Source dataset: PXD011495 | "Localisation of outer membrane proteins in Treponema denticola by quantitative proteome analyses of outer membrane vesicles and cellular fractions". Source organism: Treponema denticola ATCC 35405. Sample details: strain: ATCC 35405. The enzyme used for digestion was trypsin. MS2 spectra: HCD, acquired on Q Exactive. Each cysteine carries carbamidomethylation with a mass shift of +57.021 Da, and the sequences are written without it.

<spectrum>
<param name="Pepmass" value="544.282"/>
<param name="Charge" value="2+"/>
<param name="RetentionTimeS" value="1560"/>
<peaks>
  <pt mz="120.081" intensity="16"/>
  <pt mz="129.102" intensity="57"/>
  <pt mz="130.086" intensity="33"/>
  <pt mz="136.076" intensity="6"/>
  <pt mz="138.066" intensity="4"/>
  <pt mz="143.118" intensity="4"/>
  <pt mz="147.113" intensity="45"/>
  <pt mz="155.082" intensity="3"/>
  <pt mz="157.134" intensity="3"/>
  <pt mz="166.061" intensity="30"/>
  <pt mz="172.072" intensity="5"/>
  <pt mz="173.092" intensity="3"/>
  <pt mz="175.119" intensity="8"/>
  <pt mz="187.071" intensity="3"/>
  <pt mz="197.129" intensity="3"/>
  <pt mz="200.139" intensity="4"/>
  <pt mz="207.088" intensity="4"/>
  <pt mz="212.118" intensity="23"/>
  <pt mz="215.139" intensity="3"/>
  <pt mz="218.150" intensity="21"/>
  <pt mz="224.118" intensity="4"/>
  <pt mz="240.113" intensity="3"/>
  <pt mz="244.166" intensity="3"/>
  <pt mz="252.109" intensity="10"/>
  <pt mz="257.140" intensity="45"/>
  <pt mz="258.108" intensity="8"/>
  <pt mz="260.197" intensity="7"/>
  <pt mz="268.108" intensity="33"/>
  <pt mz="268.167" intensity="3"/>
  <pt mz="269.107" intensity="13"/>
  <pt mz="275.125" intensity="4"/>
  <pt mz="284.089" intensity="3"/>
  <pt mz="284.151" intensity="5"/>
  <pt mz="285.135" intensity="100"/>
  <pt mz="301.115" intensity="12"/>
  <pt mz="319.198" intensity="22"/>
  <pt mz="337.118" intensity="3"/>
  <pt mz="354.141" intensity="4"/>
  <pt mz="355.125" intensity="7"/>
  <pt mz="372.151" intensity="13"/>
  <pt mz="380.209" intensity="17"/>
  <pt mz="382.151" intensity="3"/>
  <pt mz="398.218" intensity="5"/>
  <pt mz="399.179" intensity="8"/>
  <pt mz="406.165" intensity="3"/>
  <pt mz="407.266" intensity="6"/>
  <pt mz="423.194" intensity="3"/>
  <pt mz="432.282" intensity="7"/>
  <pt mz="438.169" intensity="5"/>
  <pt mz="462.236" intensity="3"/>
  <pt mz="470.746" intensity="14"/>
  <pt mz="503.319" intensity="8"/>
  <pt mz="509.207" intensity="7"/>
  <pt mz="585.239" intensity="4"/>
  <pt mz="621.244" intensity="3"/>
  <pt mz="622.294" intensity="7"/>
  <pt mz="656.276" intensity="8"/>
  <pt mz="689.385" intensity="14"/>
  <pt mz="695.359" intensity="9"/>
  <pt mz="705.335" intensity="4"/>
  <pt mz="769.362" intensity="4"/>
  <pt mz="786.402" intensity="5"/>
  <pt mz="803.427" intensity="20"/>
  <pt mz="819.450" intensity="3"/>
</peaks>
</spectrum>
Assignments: 147.11 y1 +K; 218.15 y2 +A; 319.20 y3 +T; 432.28 y4 +L; 503.32 y5 +A; 689.39 y7 +GE; 803.43 y8 +N; 470.75 y9++ +H; 285.14 b2 +FH; 399.18 b3 +N; 585.24 b5 +GE; 656.28 b6 +A; 769.36 b7 +L; 129.10 y1-H2O; 130.09 y1-NH3; 200.14 y2-H2O; 786.40 y8-NH3; 462.24 y9-NH3++; 382.15 b3-NH3; 257.14 a2; 155.08 int(TA-H2O); 172.07 int(NG); 173.09 int(TA); 187.07 int(GE); 197.13 int(LT-H2O); 215.14 int(LT); 252.11 int(HN); 258.11 int(GEA); 301.12 int(NGE); 372.15 int(NGEA); 120.08 imm(F)
Candidate: FHNGEALTAK [0.99]
PTMs: none; Elemental formula: C48H74N14O15; Calculated monoisotopic mass: 1086.5458 Da; Bond coverage: 8 of 9; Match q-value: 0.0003; From protein: Peptide ABC transporter, peptide-binding protein OppA (oppA, Q73NT1); Location: 104-113; Species: Treponema denticola; Observed mass: 1086.549 Da; Residues the ladder does not order: G4-E5